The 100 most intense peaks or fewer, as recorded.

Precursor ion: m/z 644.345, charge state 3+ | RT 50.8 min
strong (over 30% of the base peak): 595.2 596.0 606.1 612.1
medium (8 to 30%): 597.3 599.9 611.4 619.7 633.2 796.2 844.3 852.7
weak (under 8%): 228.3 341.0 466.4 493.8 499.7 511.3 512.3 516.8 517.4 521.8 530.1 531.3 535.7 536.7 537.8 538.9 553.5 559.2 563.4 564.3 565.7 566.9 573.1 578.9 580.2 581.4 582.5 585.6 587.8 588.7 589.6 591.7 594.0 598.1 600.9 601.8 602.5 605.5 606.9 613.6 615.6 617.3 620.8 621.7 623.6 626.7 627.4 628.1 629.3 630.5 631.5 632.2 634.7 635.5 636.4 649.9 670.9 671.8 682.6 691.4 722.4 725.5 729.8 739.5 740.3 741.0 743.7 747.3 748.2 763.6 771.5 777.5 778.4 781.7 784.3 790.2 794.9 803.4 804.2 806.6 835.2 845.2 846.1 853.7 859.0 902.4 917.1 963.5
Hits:
- VQLLHSQNTS(ph)LINQKK (prob. 0.80)
- VQLLHS(ph)QNTSLINQKK (prob. 0.10)
- VQLLHSQNT(ph)SLINQKK (prob. 0.10)
Positional isomers that this scan does not fully resolve.
Neutral mass: 1930.013 Da
Peak identities (top candidate):
595.2,b10 2+
596.0,b15 3+
602.5,b11-H3PO4 2+
611.4,y15 3+
612.1,precursor-H3PO4 3+
670.9,y11 2+
739.5,y12 2+
796.2,y13 2+
803.4,y14-H3PO4 2+
844.3,b15-H3PO4 2+
852.7,y14 2+

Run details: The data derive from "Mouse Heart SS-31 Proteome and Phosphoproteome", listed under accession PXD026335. The sample was obtained from Mus musculus. Hearts ground in liquid nitrogen, lysed in 8 M urea, reduced, alkylated and trypsin-digested, then desalted on tC18. Phosphopeptides enriched by Fe-IMAC; nanoLC C18 90 min gradient on an Orbitrap Velos, top-20 CID data-dependent acquisition. For digestion, trypsin was used. Frag. method: CID. The fragment scans are low resolution (about ±0.5 m/z).